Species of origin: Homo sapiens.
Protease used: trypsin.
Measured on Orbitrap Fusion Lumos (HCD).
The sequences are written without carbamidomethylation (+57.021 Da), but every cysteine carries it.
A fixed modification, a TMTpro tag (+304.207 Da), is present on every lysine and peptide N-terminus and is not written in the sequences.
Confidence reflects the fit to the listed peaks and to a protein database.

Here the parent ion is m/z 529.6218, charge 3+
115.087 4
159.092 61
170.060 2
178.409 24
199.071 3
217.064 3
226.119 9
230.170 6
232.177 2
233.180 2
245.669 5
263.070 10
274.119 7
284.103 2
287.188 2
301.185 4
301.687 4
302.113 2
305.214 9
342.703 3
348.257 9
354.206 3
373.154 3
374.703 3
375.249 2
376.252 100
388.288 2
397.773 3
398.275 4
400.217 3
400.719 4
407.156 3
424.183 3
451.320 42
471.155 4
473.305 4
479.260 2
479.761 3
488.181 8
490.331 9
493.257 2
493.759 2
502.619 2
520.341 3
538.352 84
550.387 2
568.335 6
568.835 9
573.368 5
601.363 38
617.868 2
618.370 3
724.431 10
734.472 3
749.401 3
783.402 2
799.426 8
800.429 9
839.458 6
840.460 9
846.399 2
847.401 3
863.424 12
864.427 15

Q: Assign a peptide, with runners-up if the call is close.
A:
1) APQM[Oxidation]DWSK (high, 99%)

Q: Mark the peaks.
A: 159.09 (imm. W), 226.12 (internal PQ), 263.07 (internal M[Oxidation]D), 274.12 (internal WS), 302.11 (internal DW), 305.21 (whole tag), 348.26 (a1), 354.21 (y3-NH3²⁺), 373.15 (internal PQM[Oxidation]), 376.25 (b1), 451.32 (y1), 473.31 (b2), 488.18 (internal PQM[Oxidation]D), 520.34 (y2-H2O), 538.35 (y2), 573.37 (a3), 601.36 (b3), 724.43 (y3), 799.43 (b5-CH4SO), 839.46 (y4), 846.40 (b5-NH3), 863.42 (b5)